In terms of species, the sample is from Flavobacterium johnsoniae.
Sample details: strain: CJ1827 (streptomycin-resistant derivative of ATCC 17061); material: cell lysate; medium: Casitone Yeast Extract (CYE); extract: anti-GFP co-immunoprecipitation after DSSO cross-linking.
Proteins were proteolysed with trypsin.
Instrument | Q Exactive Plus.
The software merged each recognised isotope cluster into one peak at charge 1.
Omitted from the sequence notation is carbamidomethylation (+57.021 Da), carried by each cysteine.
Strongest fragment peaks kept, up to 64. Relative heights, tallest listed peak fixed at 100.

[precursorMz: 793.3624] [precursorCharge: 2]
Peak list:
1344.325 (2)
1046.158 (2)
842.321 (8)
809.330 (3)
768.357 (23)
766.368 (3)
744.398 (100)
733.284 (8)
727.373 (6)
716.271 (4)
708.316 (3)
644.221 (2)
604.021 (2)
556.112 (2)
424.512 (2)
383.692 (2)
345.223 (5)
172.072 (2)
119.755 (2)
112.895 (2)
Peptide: no confident match
Observed mass: 1584.710 Da